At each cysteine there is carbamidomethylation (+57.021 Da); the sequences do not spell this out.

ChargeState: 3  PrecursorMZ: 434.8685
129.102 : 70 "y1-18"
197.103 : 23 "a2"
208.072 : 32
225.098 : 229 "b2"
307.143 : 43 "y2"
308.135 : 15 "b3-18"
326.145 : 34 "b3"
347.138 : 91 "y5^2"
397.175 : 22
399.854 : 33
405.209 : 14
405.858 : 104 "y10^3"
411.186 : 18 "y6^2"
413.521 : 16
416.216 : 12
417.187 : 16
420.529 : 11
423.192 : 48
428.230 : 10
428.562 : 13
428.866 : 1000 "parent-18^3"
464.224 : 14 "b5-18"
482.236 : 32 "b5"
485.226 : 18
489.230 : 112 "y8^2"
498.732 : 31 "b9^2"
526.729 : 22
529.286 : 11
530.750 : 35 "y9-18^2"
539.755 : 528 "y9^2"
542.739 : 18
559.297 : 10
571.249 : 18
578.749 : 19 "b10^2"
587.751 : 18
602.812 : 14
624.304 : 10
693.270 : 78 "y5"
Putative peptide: SHTGVKPCECK, probability 0.99
Monoisotopic mass: 1301.5856 Da

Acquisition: The sample: run type: standard. Fragmentation was carried out by HCD. No biological sample was used; the peptides were synthesised.